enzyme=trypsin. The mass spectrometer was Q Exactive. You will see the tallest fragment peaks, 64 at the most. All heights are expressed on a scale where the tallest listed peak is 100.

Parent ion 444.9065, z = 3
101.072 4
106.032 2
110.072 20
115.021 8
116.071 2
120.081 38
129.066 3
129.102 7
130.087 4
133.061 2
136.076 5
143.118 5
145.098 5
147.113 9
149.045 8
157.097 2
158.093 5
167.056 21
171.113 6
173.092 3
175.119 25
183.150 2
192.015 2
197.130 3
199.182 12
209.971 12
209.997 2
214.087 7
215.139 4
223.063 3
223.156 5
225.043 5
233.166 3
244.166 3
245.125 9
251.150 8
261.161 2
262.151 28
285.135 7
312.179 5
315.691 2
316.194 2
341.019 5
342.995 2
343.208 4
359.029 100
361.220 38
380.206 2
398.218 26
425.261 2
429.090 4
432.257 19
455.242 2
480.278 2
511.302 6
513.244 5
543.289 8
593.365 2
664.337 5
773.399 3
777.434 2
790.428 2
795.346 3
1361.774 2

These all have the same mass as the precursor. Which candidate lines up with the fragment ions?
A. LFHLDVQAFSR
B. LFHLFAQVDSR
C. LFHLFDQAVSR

LFHLFDQAVSR, candidate C. The b and y ion matches total 5 for A, 5 for B and 8 for C.

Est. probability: 0.99
Labelled peaks:
ion	m/z
y1+	175.119
y2+	262.151
y3+	361.220
y4+	432.257
b2+	261.161
b3+	398.218
b4+	511.302
b6+	773.399
y1-NH3+	158.093
y2-NH3+	245.125
y3-H2O+	343.208
y5-NH3+	543.289
b3-H2O+	380.206
a2+	233.166
internal AV-CO	143.118
internal AV	171.113
internal HL-CO	223.156
internal HL	251.150
internal FH	285.135
internal HLFD	513.244
imm(Q)	101.072
imm(H)	110.072
imm(F)	120.081